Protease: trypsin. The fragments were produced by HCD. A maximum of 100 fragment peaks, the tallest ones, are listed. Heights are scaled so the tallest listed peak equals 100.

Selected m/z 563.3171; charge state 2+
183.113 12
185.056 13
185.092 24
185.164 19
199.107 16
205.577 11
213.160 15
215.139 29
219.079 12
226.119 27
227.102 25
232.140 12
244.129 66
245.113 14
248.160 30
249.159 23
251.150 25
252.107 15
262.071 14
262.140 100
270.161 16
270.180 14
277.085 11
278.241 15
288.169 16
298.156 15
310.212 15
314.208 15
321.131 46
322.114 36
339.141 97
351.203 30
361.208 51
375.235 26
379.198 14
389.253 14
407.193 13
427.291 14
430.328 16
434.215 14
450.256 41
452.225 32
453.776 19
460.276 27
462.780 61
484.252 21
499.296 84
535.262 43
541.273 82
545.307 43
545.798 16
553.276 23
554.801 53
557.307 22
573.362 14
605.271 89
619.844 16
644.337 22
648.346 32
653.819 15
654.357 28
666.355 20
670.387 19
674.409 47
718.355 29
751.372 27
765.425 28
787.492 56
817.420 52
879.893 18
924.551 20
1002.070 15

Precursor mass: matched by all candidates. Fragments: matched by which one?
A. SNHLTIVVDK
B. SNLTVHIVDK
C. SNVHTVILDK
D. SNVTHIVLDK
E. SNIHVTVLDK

Candidate A: SNHLTIVVDK.

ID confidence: very strong
Fragment matches: 262.140 (y2), 361.208 (y3), 460.276 (y4), 573.362 (y5), 674.409 (y6), 787.492 (y7), 924.551 (y8), 462.780 (y8^2+), 339.141 (b3), 452.225 (b4), 553.276 (b5), 666.355 (b6), 765.425 (b7), 244.129 (y2-18), 245.113 (y2-17), 453.776 (y8-18^2+), 185.056 (b2-17), 321.131 (b3-18), 322.114 (b3-17), 434.215 (b4-18), 535.262 (b5-18), 648.346 (b6-18), 554.801 (precursor-17^2+), 185.164 (int(IV-28)), 213.160 (int(IV)), 215.139 (int(LT)), 251.150 (int(HL)), 252.107 (int(NH)), 314.208 (int(TIV)), 427.291 (int(LTIV))